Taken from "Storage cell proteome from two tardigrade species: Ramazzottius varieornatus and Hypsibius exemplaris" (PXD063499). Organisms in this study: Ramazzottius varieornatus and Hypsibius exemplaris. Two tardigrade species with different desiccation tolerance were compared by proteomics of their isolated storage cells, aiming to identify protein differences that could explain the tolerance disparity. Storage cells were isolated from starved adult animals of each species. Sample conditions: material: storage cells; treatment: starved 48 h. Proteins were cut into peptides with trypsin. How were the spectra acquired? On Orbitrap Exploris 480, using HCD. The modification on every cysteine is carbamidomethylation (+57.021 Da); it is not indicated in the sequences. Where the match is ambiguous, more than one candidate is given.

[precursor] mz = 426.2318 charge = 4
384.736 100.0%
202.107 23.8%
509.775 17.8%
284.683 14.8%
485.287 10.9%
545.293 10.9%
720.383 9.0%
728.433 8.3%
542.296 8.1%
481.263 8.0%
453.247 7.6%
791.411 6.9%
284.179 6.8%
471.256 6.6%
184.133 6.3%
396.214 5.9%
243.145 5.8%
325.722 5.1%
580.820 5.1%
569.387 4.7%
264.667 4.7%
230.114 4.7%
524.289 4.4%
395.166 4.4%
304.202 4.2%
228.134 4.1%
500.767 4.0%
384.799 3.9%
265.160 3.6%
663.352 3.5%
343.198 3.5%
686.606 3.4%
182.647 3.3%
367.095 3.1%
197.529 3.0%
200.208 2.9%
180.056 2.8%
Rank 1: TGALAGAAAGGLAGHEIHK (prob. 0.99)
Modified residues: none
Monoisotopic mass: 1700.8958 Da
Precursor error: +1.3 ppm
Intensity explained: 34%
Cleavages seen: 10 of 18
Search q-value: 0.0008
From protein: Glycine zipper domain-containing protein (BV898_14901, A0A9X6N9N8)
Protein positions: 50-68
Protein's organism: Hypsibius exemplaris
Neutral mass: 1700.898 Da
Order taken from the database: T1-A3, A5-G6, G11-L12, H15-K19
Explained peaks: 509.775 -> y10²⁺ | 545.293 -> y11²⁺ | 720.383 -> y6 | 542.296 -> b7 | 481.263 -> y9²⁺ | 453.247 -> b6-H2O | 791.411 -> y7 | 471.256 -> b6 | 396.214 -> y7²⁺ | 580.820 -> y12²⁺ | 230.114 -> b3 | 524.289 -> b7-H2O | 395.166 -> AGHE internal | 228.134 -> GGL internal | 500.767 -> y10-H2O²⁺ | 663.352 -> y5 | 343.198 -> b4